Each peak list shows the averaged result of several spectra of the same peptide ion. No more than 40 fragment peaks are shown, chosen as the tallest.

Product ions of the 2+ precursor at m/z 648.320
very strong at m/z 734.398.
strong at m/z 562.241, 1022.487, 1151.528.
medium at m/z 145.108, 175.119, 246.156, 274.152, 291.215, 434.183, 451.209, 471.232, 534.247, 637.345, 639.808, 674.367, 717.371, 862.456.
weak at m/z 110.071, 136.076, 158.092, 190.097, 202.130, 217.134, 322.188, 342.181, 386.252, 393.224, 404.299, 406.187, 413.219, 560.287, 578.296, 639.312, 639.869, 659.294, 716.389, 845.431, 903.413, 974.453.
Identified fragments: y1 at 175.119 | y2 at 322.188 | y3 at 393.224 | y5 at 637.345 | y6 at 734.398 | y7 at 862.456 | y8 at 1022.487 | b1 at 274.152 | b2 at 434.183 | b3 at 562.241 | b4 at 659.294 | b6 at 903.413 | b7 at 974.453 | y1-17 at 158.092 | y6-17 at 717.371 | y7-17 at 845.431 | a1 at 246.156 | a2 at 406.187 | a3 at 534.247 | parent-18^2+ at 639.312 | parent-17^2+ at 639.808 | int. PPF at 342.181 | int. PPFA at 413.219 | int. PPFAF at 560.287 | intact tag at 145.108
Best candidate: (itraq4)-EC(cam)QPPFAFR (near certain, 99%)
PTMs: an iTRAQ 4-plex tag on the N-terminus and carbamidomethylation on C2
Theoretical neutral mass: 1294.6250 Da
Share of listed intensity explained: 76%
Bonds covered: 7 of 8
Order taken from the database: P5-F6

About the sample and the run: organism=Plasmodium falciparum. Fragmented using HCD.